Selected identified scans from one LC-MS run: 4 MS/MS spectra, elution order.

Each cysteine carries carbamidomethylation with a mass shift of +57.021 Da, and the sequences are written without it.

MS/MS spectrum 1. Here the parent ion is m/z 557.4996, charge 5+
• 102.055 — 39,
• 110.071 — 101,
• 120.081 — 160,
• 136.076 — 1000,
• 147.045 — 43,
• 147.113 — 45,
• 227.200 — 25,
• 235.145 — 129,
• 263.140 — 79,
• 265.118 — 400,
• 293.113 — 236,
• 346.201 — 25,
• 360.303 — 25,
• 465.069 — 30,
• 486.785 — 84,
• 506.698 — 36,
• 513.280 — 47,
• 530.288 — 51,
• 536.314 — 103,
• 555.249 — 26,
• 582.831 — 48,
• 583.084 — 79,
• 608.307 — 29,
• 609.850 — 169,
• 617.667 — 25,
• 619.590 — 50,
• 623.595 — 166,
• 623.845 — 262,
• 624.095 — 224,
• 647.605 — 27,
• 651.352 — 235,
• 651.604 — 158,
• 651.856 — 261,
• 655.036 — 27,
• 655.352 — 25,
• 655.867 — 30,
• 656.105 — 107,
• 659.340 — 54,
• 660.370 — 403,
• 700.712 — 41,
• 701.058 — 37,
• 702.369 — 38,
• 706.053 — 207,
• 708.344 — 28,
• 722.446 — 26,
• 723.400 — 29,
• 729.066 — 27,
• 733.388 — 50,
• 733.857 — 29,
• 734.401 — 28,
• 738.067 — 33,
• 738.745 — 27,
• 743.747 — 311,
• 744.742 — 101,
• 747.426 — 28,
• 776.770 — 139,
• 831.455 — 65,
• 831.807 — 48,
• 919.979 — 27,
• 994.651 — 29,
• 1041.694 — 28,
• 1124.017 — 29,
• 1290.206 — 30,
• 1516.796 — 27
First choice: YEYVLHPRTTGFTFVVDRLREGK [90%]
Matched intensity: 61%; Protein match: Lysocardiolipin acyltransferase 1 (LCLAT1, Q6UWP7); Protein positions: 227-249; Protein's organism: Homo sapiens
What each peak is:
Y immonium	136.076
y(11)^2	660.370
a(2)	265.118
y(19)^3	743.747
y(11)-NH3^2	651.856
b(2)	293.113
y(18)^3	706.053
y(10)^2	609.850
F immonium	120.081
y(20)^3	776.770
int(YV-CO)	235.145
y(9)^2	536.314
H immonium	110.071
y(8)^2	486.785
int(YV)	263.140
b(11)^2	659.340
int(YVLH)	513.280
y(1)	147.113
E immonium	102.055
b(4)	555.249

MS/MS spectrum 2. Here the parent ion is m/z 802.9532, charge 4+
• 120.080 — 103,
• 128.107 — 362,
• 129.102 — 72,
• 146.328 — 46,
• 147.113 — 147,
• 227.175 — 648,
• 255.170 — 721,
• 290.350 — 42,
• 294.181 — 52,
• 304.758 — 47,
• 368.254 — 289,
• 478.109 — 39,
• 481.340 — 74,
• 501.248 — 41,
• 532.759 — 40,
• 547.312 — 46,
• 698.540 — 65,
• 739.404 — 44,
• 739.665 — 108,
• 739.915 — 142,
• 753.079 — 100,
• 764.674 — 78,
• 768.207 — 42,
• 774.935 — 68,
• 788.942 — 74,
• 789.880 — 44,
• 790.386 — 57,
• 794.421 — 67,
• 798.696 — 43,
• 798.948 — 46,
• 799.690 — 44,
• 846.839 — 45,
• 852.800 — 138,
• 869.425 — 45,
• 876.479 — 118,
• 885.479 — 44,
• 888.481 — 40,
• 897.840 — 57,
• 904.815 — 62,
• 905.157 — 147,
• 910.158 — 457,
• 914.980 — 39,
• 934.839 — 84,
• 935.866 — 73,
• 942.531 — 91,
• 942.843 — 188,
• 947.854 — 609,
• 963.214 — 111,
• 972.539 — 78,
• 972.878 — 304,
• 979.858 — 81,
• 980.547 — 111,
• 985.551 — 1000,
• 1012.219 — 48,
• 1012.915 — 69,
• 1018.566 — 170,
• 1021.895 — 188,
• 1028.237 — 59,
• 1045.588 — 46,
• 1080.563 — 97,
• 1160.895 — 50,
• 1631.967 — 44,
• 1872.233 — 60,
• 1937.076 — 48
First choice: [Acetyl]-LVIITAGARQQEGESRLNLVQRNVNIFK [90%]
Matched intensity: 61%; Protein match: L-lactate dehydrogenase A chain (LDHA, P00338); Protein positions: 91-118; Protein's organism: Homo sapiens
What each peak is:
y(26)^3	985.551
b(2)	255.170
a(2)	227.175
y(25)^3	947.854
y(24)^3	910.158
a(1)	128.107
b(3)	368.254
y(8)	1018.566
y(1)	147.113
y(22)^3	852.800
b(16)^2	876.479
F immonium	120.080
b(25)^3	934.839
b(26)^3	972.539
b(4)	481.340
y(1)-H2O	129.102
y(2)	294.181
p-NH3^4 iso1	798.948
p-NH3^4	798.696

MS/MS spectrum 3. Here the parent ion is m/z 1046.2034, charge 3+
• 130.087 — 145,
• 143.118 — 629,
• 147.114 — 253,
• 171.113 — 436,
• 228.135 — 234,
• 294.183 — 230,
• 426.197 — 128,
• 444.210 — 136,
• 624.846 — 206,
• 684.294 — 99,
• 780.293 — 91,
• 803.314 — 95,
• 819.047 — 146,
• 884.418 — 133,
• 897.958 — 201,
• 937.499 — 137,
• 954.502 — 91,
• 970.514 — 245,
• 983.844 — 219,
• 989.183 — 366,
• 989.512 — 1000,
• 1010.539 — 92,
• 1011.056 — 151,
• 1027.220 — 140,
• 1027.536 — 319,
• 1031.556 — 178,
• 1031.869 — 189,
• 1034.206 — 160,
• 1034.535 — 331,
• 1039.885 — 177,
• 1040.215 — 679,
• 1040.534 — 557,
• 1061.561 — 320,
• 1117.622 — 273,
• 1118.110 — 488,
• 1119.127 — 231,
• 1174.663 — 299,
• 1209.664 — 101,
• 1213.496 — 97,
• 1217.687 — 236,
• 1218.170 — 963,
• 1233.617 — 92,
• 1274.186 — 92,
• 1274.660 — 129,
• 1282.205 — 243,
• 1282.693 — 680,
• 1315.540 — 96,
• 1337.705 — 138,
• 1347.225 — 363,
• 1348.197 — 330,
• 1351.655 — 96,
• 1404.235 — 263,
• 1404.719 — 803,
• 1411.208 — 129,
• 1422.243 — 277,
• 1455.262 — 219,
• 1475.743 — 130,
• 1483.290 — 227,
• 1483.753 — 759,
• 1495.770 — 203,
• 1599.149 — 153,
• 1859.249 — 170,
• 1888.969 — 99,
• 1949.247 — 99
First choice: GLGTDEESILTLLTSRSN[Deamidated]AQRQEISAAFK [85%] / GLGTDEESILTLLTSRSNAQRQ[Deamidated]EISAAFK [10%] / GLGTDEESILTLLTSRSNAQ[Deamidated]RQEISAAFK [5%]
Matched intensity: 65%; Protein match: Annexin A5 (ANXA5, P08758); Protein positions: 30-58; Protein's organism: Homo sapiens
What each peak is, taking the likeliest candidate:
y(27)^3	989.512
y(22)^2	1218.170
y(25)^2	1404.719
y(27)^2	1483.753
y(23)^2	1282.693
p-H2O^3	1040.215
a(2)	143.118
p-NH3^3	1040.534
y(20)^2	1118.110
b(2)	171.113
y(24)^2	1347.225
y(19)^2	1061.561
y(21)^2	1174.663
b(27)^2	1422.243
y(1)	147.114
b(3)	228.135
y(2)	294.183
y(26)^2	1455.262
y(11)^2	624.846
b(28)^2	1495.770
y(16)^2	897.958
y(9)-H2O	1031.556
y(18)^2	1011.056
y(1)-NH3	130.087
b(5)	444.210
b(5)-H2O	426.197
y(22)-NH3^2	1209.664
b(7)-H2O	684.294
b(18)	1888.969
y(23)-NH3^2	1274.186
y(17)^2	954.502

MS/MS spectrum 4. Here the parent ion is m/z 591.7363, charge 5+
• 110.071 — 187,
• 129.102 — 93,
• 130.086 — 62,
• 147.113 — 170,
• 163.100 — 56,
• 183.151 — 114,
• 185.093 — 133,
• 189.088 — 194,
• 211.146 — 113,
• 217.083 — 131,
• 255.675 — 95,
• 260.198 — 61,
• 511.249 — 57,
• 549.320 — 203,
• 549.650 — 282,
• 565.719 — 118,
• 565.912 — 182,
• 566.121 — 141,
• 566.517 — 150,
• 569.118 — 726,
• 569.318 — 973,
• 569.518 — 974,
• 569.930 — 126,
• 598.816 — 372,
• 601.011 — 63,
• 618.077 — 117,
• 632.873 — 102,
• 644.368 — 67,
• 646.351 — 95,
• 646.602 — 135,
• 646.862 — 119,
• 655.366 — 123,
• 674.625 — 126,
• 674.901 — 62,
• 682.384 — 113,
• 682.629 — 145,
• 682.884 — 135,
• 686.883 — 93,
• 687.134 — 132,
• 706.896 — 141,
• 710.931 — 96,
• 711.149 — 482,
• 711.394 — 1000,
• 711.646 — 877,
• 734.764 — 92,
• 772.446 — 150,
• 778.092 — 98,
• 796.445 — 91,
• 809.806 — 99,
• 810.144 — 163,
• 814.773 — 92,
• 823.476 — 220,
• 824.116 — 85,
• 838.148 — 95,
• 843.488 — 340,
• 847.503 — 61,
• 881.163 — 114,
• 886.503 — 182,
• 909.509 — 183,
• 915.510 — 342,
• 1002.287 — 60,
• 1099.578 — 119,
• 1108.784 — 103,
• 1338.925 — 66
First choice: IPSETLNRILGDPEALRDLLNNHILK [90%]
Matched intensity: 47%; Protein match: Transforming growth factor-beta-induced protein ig-h3 (TGFBI, Q15582); Protein positions: 288-313; Protein's organism: Homo sapiens
What each peak is:
y(25)^5 iso2	569.518
y(25)^5 iso1	569.318
y(25)^5	569.118
y(24)^3	915.510
y(22)^3	843.488
y(14)^3 iso1	549.650
y(14)^2	823.476
y(14)^3	549.320
H immonium	110.071
y(16)^2	909.509
y(23)^3	886.503
y(1)	147.113
y(21)^3 iso1	810.144
b(12)^2	655.366
a(2)	183.151
b(2)	211.146
y(21)^3	809.806
b(12)-H2O^2	646.351
y(4)^2	255.675
y(1)-H2O	129.102
y(17)^3	644.368
y(1)-NH3	130.086
y(11)^2	674.901
y(2)	260.198

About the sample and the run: The biological source of the sample is Homo sapiens. The protease used was trypsin. Fragmentation: HCD.